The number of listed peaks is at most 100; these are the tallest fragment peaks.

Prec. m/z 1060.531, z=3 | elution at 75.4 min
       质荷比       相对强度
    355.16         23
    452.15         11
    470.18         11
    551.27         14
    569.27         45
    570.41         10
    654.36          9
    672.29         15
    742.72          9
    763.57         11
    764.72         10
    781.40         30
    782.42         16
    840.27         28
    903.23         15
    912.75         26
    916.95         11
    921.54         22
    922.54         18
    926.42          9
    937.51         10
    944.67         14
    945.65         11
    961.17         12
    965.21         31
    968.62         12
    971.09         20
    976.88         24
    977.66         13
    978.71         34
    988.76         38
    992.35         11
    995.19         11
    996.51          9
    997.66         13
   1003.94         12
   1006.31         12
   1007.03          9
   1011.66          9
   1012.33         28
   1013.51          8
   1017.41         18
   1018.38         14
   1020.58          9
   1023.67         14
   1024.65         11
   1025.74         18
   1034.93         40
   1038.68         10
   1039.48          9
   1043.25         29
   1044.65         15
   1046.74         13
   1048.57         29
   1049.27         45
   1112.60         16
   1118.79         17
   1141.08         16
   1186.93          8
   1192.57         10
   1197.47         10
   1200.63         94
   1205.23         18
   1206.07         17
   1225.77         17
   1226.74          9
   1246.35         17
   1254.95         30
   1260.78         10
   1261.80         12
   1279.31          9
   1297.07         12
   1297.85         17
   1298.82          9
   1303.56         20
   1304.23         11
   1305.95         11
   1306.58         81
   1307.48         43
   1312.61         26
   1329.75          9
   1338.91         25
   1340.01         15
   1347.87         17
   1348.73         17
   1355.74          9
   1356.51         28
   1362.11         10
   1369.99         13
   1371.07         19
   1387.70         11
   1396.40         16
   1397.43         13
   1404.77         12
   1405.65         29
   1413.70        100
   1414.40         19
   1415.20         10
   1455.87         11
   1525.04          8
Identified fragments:
m/z 355.16: y3 +HAK
m/z 470.18: y4 +N(deam)
m/z 569.27: y5 +V
m/z 781.40: y7 +PD
m/z 921.54: y16++
m/z 1034.93: y18++ +II
m/z 1141.08: y20++ +NV
m/z 1205.23: y21++ +K
m/z 1254.95: y22++ +V
m/z 1369.99: y24++ +DD
m/z 1455.87: y26++ +TA
m/z 672.29: b7
m/z 1112.60: b11
m/z 1225.77: b12 +I
m/z 916.95: b17++
m/z 1118.79: b21++
m/z 1306.58: b24++ +YPD
m/z 1355.74: b25++ +V
m/z 551.27: y5-H2O
m/z 926.42: y8-H2O
m/z 654.36: b7-H2O
m/z 996.51: b10-NH3
m/z 1003.94: b19++ or y27+++
m/z 570.41: y5 iso1
m/z 782.42: y7 iso1
m/z 1226.74: b12 iso1
Leading candidate: LGVTADDVKNVIIWGNHSSTQYPDVN(deam)HAK
Certainty: probable
Modified residues: deamidation on N26
Molecular formula: C140H215N39O46
Matched intensity: 27%
Backbone bonds with an ion: 14 of 28
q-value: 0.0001
Protein match: Malate dehydrogenase, cytoplasmic (Mdh1, P14152)
Organism: Mus musculus
Order not fixed by the main ion series: L1-V3, T4-A5, N10-V11, W14-H17, S18-Q21, P23-D24, H27-K29

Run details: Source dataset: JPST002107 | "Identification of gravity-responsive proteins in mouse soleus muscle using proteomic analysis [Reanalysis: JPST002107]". The analysed material came from Mus musculus. The sample: strain: C57BL/6J; material: soleus muscle; treatment: hypergravity. The protein sample was treated with trypsin for digestion. Instrument = LTQ Orbitrap Elite. MS2 resolution: low (0.5 m/z tolerance).